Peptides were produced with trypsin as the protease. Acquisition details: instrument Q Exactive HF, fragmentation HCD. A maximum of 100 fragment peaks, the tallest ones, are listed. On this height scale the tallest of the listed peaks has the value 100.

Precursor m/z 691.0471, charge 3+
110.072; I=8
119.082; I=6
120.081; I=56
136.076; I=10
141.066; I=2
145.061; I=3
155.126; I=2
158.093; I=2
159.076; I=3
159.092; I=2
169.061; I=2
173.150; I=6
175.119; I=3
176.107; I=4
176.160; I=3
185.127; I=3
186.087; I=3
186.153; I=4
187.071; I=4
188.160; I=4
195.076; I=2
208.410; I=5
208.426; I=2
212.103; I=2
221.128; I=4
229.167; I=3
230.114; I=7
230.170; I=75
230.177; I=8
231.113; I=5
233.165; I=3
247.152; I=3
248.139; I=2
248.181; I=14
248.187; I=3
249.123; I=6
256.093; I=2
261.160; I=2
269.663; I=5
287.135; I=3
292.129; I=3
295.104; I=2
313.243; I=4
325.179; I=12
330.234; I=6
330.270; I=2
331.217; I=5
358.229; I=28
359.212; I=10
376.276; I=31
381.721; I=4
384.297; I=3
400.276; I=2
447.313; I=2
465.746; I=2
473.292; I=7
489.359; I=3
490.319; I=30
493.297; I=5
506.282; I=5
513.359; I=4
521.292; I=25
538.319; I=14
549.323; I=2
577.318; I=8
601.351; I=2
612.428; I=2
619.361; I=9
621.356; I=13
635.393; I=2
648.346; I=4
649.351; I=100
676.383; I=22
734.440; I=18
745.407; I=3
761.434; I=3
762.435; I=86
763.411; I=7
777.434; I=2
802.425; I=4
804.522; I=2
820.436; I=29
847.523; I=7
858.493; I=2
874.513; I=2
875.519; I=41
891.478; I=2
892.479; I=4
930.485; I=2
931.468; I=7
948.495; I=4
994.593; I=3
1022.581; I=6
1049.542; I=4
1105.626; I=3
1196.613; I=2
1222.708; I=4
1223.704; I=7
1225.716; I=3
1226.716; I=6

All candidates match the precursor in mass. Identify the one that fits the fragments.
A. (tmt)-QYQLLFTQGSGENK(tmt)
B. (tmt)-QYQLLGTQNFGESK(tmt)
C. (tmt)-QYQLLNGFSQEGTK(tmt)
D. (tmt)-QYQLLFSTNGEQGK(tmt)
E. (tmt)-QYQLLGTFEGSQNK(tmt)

A fits best. Looking at matched b and y ions, we get 15 for A, 7 for B, 7 for C, 9 for D and 10 for E.

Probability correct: 99%
Interpreted peaks: 120.081 is immonium F, 136.076 is immonium Y, 145.061 is internal GS, 158.093 is internal QG-CO, 159.076 is internal GE-CO, 169.061 is internal GE-H2O, 186.087 is internal QG, 187.071 is internal GE, 212.103 is internal TQ-H2O, 221.128 is internal FT-CO, 230.114 is internal TQ, 230.170 is intact tag, 231.113 is internal FT-H2O, 233.165 is internal LF-CO, 249.123 is internal FT, 261.160 is internal LF, 287.135 is internal TQG, 292.129 is internal YQ, 330.234 is a1, 358.229 is b1, 376.276 is y1, 465.746 is y7-H2O++, 473.292 is y2-NH3, 490.319 is y2, 493.297 is a2, 521.292 is b2, 601.351 is y3-H2O, 619.361 is y3, 621.356 is a3, 649.351 is b3, 676.383 is y4, 734.440 is a4, 745.407 is b4-NH3, 762.435 is b4, 763.411 is y5, 802.425 is y6-H2O, 820.436 is y6, 847.523 is a5, 858.493 is b5-NH3, 875.519 is b5, 930.485 is y7-H2O, 931.468 is y7-NH3, 948.495 is y7, 994.593 is a6, 1022.581 is b6, 1049.542 is y8, 1105.626 is b7-H2O, 1196.613 is y9